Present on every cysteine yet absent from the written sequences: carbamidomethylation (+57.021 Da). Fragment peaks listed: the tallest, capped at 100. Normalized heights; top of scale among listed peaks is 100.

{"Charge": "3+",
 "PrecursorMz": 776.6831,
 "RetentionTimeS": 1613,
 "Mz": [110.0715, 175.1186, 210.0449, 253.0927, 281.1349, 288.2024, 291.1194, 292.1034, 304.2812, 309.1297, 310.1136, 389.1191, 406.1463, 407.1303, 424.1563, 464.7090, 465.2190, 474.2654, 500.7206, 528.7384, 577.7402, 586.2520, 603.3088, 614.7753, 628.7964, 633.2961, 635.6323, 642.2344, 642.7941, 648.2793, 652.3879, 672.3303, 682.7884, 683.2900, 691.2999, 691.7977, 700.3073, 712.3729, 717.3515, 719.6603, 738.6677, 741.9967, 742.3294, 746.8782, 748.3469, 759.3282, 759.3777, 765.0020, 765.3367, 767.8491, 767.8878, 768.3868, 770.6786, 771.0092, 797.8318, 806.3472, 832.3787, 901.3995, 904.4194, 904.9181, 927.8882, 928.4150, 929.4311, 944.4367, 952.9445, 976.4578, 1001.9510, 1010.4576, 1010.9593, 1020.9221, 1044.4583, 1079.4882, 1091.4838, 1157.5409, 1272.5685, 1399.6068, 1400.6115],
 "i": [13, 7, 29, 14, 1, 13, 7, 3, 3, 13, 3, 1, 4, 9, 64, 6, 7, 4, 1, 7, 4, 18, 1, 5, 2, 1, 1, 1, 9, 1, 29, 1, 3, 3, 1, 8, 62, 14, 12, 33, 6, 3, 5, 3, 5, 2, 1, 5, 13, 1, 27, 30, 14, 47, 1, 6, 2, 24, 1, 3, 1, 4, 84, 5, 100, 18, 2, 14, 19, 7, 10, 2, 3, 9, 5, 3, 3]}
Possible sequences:
* NGHDPGRGHQDLDPDNEGELR	0.99
Molecular formula: C93H142N34O37 | Monoisotopic mass: 2327.0275 Da | Precursor mass error: -0.0 ppm | Matched intensity: 74% | Bond coverage: 16 of 20 | Source protein: Zinc transporter ZIP10 (SLC39A10, Q9ULF5) | Protein positions: 286-306 | Organism: Homo sapiens | Precursor neutral mass: 2327.027 Da | Residues the ladder does not order: G6-H9, G18-E19
Labelled peaks:
y1 175.1186
y2 288.2024
y4 474.2654
y5 603.3088
y6 717.3515
y7 832.3787
y8 929.4311
y8²⁺ 465.2190
y9 1044.4583
y10 1157.5409
y11 1272.5685
y16²⁺ 904.4194
y17²⁺ 952.9445
y18²⁺ 1010.4576
y19³⁺ 719.6603
y20³⁺ 738.6677
b3 309.1297
b4 424.1563
b9 928.4150
b9²⁺ 464.7090
b10²⁺ 528.7384
b11²⁺ 586.2520
b12²⁺ 642.7941
b13 1399.6068
b13²⁺ 700.3073
b15²⁺ 806.3472
b17²⁺ 927.8882
b19²⁺ 1020.9221
y17-NH3²⁺ 944.4367
y18-NH3²⁺ 1001.9510
b3-H2O 291.1194
b3-NH3 292.1034
b4-H2O 406.1463
b4-NH3 407.1303
b11-NH3²⁺ 577.7402
b13-H2O²⁺ 691.2999
b13-NH3²⁺ 691.7977
b15-NH3²⁺ 797.8318
a3 281.1349
prec-H2O³⁺ 770.6786
prec-NH3³⁺ 771.0092
int. HD 253.0927
int. GHD 310.1136
int. PDNEGE 642.2344
H immonium 110.0715
y16²⁺ 13C 904.9181
y18²⁺ 13C 1010.9593
b13 13C 1400.6115

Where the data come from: The sample comes from Homo sapiens. The sample: strain: U2OS; material: cells; extract: SUMO-modified peptides enriched; method: Q Exactive HF, unfractionated; fraction: unfractionated. Proteins were subjected to digestion with trypsin. The peptide ions were fragmented by HCD.